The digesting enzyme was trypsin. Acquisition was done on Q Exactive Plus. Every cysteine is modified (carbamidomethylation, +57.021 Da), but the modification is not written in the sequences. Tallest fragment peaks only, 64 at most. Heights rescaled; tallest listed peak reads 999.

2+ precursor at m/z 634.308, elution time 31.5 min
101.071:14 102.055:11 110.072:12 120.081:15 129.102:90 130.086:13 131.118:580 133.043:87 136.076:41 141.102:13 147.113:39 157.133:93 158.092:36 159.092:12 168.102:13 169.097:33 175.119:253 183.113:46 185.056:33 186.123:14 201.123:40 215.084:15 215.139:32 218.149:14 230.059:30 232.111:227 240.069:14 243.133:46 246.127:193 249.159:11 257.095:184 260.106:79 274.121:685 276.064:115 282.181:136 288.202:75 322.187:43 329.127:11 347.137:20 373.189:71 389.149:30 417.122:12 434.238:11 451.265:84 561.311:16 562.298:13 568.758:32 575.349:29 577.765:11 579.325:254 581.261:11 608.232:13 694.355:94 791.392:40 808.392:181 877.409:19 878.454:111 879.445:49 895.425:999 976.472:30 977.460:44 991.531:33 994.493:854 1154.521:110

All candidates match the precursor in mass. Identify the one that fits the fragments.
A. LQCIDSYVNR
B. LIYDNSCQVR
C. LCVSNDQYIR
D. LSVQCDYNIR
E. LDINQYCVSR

The answer is C.

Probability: 0.99
Fragment ions: 101.071 [Q immonium], 133.043 [C(cam) immonium], 136.076 [Y immonium], 158.092 [y1-NH3], 175.119 [y1], 232.111 [internal CV-CO], 246.127 [a2], 260.106 [internal CV], 274.121 [b2], 288.202 [y2], 329.127 [internal CVS-H2O], 347.137 [internal CVS], 373.189 [b3], 434.238 [y3-NH3], 451.265 [y3], 561.311 [y4-H2O], 562.298 [y4-NH3], 568.758 [y9-H2O++], 577.765 [y9++], 579.325 [y4], 694.355 [y5], 808.392 [y6], 877.409 [y7-H2O], 895.425 [y7], 977.460 [y8-NH3], 994.493 [y8], 1154.521 [y9]